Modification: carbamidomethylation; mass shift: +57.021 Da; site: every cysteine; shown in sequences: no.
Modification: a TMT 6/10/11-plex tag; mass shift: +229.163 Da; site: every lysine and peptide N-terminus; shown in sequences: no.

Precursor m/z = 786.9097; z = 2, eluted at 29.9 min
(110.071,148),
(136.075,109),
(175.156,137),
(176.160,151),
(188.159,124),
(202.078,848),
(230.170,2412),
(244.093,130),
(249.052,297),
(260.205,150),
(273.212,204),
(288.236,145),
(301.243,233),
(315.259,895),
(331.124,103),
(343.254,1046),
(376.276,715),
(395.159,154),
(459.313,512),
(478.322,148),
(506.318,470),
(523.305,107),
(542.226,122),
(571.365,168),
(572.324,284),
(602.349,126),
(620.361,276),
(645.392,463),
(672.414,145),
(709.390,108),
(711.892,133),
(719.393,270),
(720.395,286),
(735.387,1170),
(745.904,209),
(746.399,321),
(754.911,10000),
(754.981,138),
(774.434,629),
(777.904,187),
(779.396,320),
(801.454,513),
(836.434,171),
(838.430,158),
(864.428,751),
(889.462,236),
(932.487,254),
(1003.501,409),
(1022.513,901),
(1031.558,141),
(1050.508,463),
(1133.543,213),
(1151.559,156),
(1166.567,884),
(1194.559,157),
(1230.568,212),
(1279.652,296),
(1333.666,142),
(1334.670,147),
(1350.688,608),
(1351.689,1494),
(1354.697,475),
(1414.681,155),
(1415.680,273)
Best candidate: IYNDEWM[+15.9949]K [0.99]
Mods: oxidation on M7
Formula: C66[13C]8H111N13[15N]2O20S
Error: -0.7 ppm
Explained intensity: 70%
Measured neutral mass: 1571.805 Da
Stretches of unproven order: none
Matched peaks:
(110.071,148) "n/a",
(136.075,109) "Y immonium",
(175.156,137) "n/a",
(176.160,151) "n/a",
(188.159,124) "n/a",
(202.078,848) "n/a",
(230.170,2412) "intact tag",
(244.093,130) "n/a",
(249.052,297) "n/a",
(260.205,150) "n/a",
(273.212,204) "n/a",
(288.236,145) "n/a",
(301.243,233) "n/a",
(315.259,895) "a1+",
(331.124,103) "n/a",
(343.254,1046) "b1+",
(376.276,715) "y1+",
(395.159,154) "n/a",
(459.313,512) "y2-CH4SO+",
(478.322,148) "a2+",
(506.318,470) "b2+",
(523.305,107) "n/a",
(542.226,122) "n/a",
(571.365,168) "n/a",
(572.324,284) "n/a",
(602.349,126) "b3-H2O+",
(620.361,276) "b3+",
(645.392,463) "y3-CH4SO+",
(672.414,145) "n/a",
(709.390,108) "y3+",
(711.892,133) "n/a",
(719.393,270) "n/a",
(720.395,286) "n/a",
(735.387,1170) "b4+",
(745.904,209) "n/a",
(746.399,321) "n/a",
(754.911,10000) "prec-CH4SO++",
(754.981,138) "n/a",
(774.434,629) "y4-CH4SO+",
(777.904,187) "prec-H2O++",
(779.396,320) "n/a",
(801.454,513) "n/a",
(836.434,171) "a5+",
(838.430,158) "y4+",
(864.428,751) "b5+",
(889.462,236) "y5-CH4SO+",
(932.487,254) "n/a",
(1003.501,409) "y6-CH4SO+",
(1022.513,901) "a6+",
(1031.558,141) "n/a",
(1050.508,463) "b6+",
(1133.543,213) "b7-CH4SO+",
(1151.559,156) "n/a",
(1166.567,884) "y7-CH4SO+",
(1194.559,157) "n/a",
(1230.568,212) "y7+",
(1279.652,296) "n/a",
(1333.666,142) "n/a",
(1334.670,147) "n/a",
(1350.688,608) "n/a",
(1351.689,1494) "n/a",
(1354.697,475) "n/a",
(1414.681,155) "n/a",
(1415.680,273) "n/a"

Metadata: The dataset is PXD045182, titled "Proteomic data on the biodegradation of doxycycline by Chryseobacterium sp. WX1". Species of origin: Chryseobacterium sp. P567. Digest: trypsin. Instrument used: Orbitrap Exploris 480. Fragmentation used: HCD.